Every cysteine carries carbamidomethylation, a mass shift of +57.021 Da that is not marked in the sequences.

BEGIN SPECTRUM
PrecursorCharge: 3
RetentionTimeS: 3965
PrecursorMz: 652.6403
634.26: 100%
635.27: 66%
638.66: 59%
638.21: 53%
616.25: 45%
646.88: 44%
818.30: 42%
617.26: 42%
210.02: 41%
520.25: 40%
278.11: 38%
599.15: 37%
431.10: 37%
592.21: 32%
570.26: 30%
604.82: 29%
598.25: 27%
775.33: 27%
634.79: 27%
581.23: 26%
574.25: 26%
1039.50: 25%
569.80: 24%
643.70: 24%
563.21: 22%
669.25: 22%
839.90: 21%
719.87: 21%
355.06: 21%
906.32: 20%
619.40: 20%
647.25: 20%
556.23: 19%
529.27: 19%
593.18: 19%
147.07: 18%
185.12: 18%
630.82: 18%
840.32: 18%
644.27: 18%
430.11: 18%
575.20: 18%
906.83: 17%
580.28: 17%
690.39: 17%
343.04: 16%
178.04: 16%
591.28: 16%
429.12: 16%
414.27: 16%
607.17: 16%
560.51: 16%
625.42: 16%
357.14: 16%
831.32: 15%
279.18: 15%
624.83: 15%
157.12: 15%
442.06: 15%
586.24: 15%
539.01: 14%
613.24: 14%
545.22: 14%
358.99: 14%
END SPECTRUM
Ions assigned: 147.07 is y1 +K; 278.11 is y2 +M; 520.25 is y4 +LE; 619.40 is y5 +V; 690.39 is y6 +A; 414.27 is y7^2 +H; 1039.50 is y9 +PD; 570.26 is y10^2 +V; 719.87 is y13^2 +GKD; 906.32 is y16^2 +DEE; 604.82 is y16^3; 818.30 is b7; 634.26 is b11^2; 669.25 is b12^2 +A; 775.33 is b14^2 or y14-18^2; 839.90 is b15^2 or y15-18^2; 646.88 is prec-18^3
Peptide call: [+43.0058]-TDEEGKDVPDHAVLEMK 0.85 or anything else 0.15
Modifications: carbamylation on the N-terminus; Error: +2.5 ppm; Bonds covered: 10 of 16; From protein: Heterogeneous nuclear ribonucleoprotein U-like protein 1 (HNRNPUL1, Q9BUJ2); Residues: 546-562; Protein's organism: Homo sapiens; Stretches of unproven order: D2-E4, G5-D7, P9-D10, L14-E15

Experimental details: The analysed material came from Homo sapiens. Proteolysis was carried out with trypsin. The fragmentation method was HCD, and the measurements were made on Orbitrap Fusion Lumos. The fragment scans are low resolution (about ±0.5 m/z).